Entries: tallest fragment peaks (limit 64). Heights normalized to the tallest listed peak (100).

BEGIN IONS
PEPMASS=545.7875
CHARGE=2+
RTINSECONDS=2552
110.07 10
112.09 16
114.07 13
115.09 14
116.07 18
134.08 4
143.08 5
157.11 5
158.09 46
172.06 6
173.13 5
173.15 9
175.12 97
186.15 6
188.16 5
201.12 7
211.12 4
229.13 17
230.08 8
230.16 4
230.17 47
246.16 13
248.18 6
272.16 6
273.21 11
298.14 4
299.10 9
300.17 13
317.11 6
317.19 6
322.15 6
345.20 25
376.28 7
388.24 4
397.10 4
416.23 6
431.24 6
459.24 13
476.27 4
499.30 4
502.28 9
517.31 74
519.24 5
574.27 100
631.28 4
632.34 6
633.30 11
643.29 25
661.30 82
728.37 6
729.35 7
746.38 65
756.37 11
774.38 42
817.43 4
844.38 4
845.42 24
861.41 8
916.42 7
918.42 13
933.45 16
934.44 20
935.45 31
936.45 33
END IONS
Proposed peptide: [TMT6plex]-DNDSLAAR [0.99]
Modified residues: a TMT 6/10/11-plex tag on the N-terminus
Formula: C41[13C]4H76N13[15N]O17
Monoisotopic mass: 1089.5617 Da
Precursor error: -1.2 ppm
Share of listed intensity explained: 74%
Bond coverage: 7 of 7
Protein's organism: Homo sapiens
Measured neutral mass: 1089.560 Da
Order not fixed by the main ion series: none
Ions assigned: y1 at 175.12 | y2 at 246.16 | y3 at 317.19 | y5 at 517.31 | y6 at 632.34 | y7 at 746.38 | b1 at 345.20 | b2 at 459.24 | b3 at 574.27 | b4 at 661.30 | b5 at 774.38 | b6 at 845.42 | y1-H2O at 157.11 | y1-NH3 at 158.09 | y2-NH3 at 229.13 | y3-NH3 at 300.17 | y5-H2O at 499.30 | y7-H2O at 728.37 | y7-NH3 at 729.35 | b4-H2O at 643.29 | b5-H2O at 756.37 | a2 at 431.24 | a4 at 633.30 | AA-CO internal at 115.09 | AA internal at 143.08 | SL-CO internal at 173.13 | SL internal at 201.12 | ND internal at 230.08 | SLA internal at 272.16 | NDS-H2O internal at 299.10 | NDS internal at 317.11 | immonium R-NH3 at 112.09 | cleaved tag at 230.17

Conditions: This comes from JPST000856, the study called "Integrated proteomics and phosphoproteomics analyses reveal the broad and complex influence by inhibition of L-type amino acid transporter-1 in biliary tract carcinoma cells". This one is from Homo sapiens. enzyme=trypsin. The instrument used was Q Exactive.